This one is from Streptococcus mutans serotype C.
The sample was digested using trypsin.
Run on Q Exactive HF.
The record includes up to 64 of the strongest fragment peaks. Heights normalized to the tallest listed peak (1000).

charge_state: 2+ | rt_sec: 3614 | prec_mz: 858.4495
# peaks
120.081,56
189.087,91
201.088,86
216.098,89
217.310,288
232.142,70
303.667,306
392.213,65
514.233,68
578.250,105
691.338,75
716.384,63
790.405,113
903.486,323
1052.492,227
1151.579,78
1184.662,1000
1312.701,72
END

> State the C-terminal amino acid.
R, arginine.

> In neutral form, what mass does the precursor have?
The calculation (m/z − 1.00728) × 2 returns 1714.884 Da.

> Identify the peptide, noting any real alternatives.
TSSQQPAIIVLSGSDGR (confidence 0.99)

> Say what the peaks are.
{"232.142": "y2", "578.250": "y6", "691.338": "y7", "790.405": "y8", "903.486": "y9", "1184.662": "y12", "1312.701": "y13", "189.087": "b2", "514.233": "b5-H2O", "216.098": "SQ internal"}

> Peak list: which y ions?
y2, y6, y7, y8, y9, y12 and y13.

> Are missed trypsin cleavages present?
None present.